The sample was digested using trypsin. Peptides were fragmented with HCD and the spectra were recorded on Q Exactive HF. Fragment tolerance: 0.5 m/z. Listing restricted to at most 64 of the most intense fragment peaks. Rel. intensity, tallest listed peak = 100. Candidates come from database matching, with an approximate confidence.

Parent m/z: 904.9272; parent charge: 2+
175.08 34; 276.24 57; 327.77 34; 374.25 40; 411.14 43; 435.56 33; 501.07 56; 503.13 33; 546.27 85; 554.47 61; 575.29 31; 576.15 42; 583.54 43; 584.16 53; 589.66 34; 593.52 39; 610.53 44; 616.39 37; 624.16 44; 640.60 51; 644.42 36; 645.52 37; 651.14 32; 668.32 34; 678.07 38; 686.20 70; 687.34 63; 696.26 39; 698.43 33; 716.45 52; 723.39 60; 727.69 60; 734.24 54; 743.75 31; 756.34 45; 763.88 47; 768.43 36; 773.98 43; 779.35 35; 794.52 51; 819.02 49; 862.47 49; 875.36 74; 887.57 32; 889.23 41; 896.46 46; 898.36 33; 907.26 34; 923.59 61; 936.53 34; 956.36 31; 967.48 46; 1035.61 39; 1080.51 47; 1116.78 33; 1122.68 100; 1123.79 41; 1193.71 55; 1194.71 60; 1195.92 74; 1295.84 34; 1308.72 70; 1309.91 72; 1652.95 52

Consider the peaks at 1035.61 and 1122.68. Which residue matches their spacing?
That is a gap of 87.07, so it matches serine (S) (residue mass 87.03).

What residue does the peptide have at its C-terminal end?
Arginine, R.

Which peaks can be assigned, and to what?
1122.68 → y9
1309.91 → y11 isotope
1308.72 → y11
1193.71 → y10
794.52 → y6
1123.79 → y9 isotope
1035.61 → y8
616.39 → b5
175.08 → y1
887.57 → b8

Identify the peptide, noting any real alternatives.
[Carbamyl]-QDTLDASLQSFQQER
Estimated probability: 85%

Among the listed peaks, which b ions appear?
b5 and b8.

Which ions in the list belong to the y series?
y1, y6, y8, y9, y10 and y11.